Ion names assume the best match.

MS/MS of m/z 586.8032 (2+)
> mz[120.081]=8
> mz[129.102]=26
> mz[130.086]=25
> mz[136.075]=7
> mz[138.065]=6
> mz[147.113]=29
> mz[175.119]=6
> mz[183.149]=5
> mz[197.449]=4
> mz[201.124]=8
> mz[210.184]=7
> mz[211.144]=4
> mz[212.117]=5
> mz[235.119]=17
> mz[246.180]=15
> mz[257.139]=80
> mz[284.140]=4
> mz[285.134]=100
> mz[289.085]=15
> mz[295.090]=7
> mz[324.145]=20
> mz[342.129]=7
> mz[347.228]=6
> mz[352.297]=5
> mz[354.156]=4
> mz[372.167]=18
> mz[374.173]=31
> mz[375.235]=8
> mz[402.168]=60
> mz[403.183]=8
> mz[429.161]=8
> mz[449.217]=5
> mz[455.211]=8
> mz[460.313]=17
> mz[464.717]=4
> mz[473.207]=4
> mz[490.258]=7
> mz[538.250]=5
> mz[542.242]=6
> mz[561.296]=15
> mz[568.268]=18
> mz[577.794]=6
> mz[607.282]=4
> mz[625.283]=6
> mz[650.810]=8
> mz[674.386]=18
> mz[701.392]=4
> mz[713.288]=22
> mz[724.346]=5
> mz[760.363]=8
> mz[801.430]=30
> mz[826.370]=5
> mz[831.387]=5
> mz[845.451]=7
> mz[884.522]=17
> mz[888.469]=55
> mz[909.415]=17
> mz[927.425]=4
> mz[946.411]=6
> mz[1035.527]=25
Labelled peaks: imm F = 120.08, y(1)-H2O = 129.10, y(1)-NH3 = 130.09, y(1) = 147.11, TV internal = 201.12, y(2) = 246.18, a(2) = 257.14, b(2) = 285.13, PED internal = 342.13, y(3) = 347.23, b(3)-H2O = 354.16, b(3) = 372.17, SPED internal = 429.16, b(8)-H2O(2+) = 455.21, y(4) = 460.31, parent-H2O(2+) = 577.79, b(6) = 713.29, y(7) = 801.43, b(7) = 826.37, y(8) = 888.47, b(8)-H2O = 909.42, b(8) = 927.43, y(9) = 1035.53
Possible identities: {"HFSPEDLTVK": "secure"}
PTMs: none | Calculated mass: 1171.5873 Da | Error: +3.8 ppm | Explained intensity: 58% | Protein's organism: Bos taurus | Neutral mass: 1171.592 Da

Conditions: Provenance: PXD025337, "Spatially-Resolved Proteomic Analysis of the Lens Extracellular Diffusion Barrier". The sample material stems from Bos taurus. Peptides were produced with trypsin as the protease. Instrument: Q Exactive Plus (fragmentation by HCD).